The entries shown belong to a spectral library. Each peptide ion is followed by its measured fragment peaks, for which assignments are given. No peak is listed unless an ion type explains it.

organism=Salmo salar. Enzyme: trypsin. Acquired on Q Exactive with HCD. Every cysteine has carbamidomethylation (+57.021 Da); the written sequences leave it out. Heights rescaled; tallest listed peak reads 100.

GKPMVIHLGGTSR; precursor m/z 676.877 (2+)
110.072:10% <imm(H)>;
175.119:6% <y1>;
186.124:13% <b2>;
201.106:35% <int. PM-CO>;
229.101:87% <int. PM>;
251.148:8% <int. IH>;
328.168:79% <int. PMV>;
364.196:28% <y7++>;
441.250:10% <int. PMVI>;
470.268:9% <y9++>;
477.244:42% <y5>;
535.794:7% <y10++>;
578.314:11% <int. PMVIH>;
584.321:73% <y11++>;
590.327:61% <y6>;
727.384:100% <y7>;
840.466:67% <y8>;
939.537:43% <y9>;
1070.566:10% <y10>;
1167.623:33% <y11>
Certainty: 99%

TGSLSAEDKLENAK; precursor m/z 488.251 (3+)
129.102:100% <y1-H2O>;
130.087:17% <y1-NH3>;
131.081:63% <a2>;
147.113:34% <y1>;
159.077:47% <b2>;
201.123:11% <y2-NH3>;
228.098:10% <b3-H2O>;
246.109:11% <b3>;
409.226:11% <y7++>;
461.234:10% <y4>;
509.259:11% <y9++>;
552.778:30% <y10++>;
574.319:29% <y5>;
1104.543:15% <y10>
Certainty: 99%

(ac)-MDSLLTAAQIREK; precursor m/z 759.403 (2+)
129.102:65% <y1-H2O>;
146.063:6% <a1>;
147.113:5% <y1>;
173.129:21% <int. SL-CO>;
174.058:44% <b1>;
187.144:5% <int. LT-CO>;
197.129:5% <int. LT-H2O>;
200.105:4% <int. AQ>;
201.124:13% <int. SL>;
215.139:8% <int. LT>;
289.085:27% <b2>;
348.123:16% <a3>;
358.106:88% <b3-H2O>;
376.117:36% <b3>;
471.190:51% <b4-H2O>;
489.201:28% <b4>;
545.342:6% <y4>;
602.281:6% <b5>;
673.394:6% <y5>;
744.435:31% <y6>;
815.474:28% <y7>;
899.492:8% <y8-NH3>;
916.521:100% <y8>;
1029.606:53% <y9>
Certainty: 99%

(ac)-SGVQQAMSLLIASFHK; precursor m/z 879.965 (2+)
129.103:54% <y1-H2O>;
147.113:6% <y1>;
157.097:12% <int. GV>;
169.061:21% <b2-H2O>;
228.133:11% <int. VQ>;
257.123:55% <int. QQ>;
258.146:83% <a3>;
266.162:25% <y2-H2O>;
284.172:60% <y2>;
285.158:6% <int. GVQ>;
286.140:100% <b3>;
314.208:6% <int. SLL>;
328.162:17% <int. QQA>;
372.168:7% <int. SFH>;
396.188:14% <b4-H2O>;
414.198:16% <b4>;
431.237:20% <y3>;
443.205:13% <int. ASFH>;
518.273:46% <y4>;
524.248:7% <b5-H2O>;
542.261:41% <b5>;
589.310:67% <y5>;
595.288:6% <b6-H2O>;
596.273:15% <b6-NH3>;
613.295:86% <b6>;
702.393:49% <y6>;
728.393:7% <y13-H2O++>;
744.337:12% <b7>;
815.480:37% <y7>;
926.444:5% <b9-H2O>;
928.561:20% <y8>;
1015.601:57% <y9>;
1128.634:13% <y10-H2O>;
1129.609:5% <y10-NH3>;
1146.637:58% <y10>;
1200.639:5% <y11-NH3>;
1217.676:62% <y11>;
1327.719:8% <y12-H2O>;
1345.726:30% <y12>;
1456.781:24% <y13-NH3>;
1473.792:19% <y13>
Certainty: 99%